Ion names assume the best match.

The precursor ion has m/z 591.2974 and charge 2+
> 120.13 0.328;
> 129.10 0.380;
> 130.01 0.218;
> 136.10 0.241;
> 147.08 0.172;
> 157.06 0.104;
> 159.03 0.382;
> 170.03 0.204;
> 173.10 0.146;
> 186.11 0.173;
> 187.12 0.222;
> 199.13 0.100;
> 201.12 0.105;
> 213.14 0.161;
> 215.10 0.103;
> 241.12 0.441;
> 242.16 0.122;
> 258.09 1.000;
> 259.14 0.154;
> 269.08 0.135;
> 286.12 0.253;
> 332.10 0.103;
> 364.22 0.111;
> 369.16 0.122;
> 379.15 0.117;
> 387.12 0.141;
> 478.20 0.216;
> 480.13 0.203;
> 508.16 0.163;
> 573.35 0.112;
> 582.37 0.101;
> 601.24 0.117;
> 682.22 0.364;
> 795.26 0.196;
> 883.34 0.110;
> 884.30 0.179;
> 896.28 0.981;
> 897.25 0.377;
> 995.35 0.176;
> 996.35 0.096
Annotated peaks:
mz,ion
147.08,y1
379.15,y3
480.13,y4
682.22,y6
795.26,y7
896.28,y8
995.35,y9
286.12,b2
387.12,b3
129.10,y1-H2O
369.16,b3-H2O
258.09,a2
582.37,parent-H2O^2
897.25,y8 M+1
996.35,y9 M+1
Peptide: WVTISDTTMK (confident, 99%)
Mods: none
Error: +0.4 ppm
Matched intensity: 51%
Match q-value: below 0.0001
Protein match: BCL7-like (BCL7-like, O76857)
Residues: 34-43
Taxon: Drosophila melanogaster
Observed mass: 1180.580 Da
Order not fixed by the main ion series: S5-D6, T8-M9

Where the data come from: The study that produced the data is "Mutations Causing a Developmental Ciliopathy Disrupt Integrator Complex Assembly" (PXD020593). Organisms in this study: Drosophila melanogaster and Homo sapiens. Conditions of this sample: strain: S2. Proteolysis: trypsin. Instrument used: Orbitrap Fusion. Fragments were measured at unit resolution, so match them within 0.5 m/z.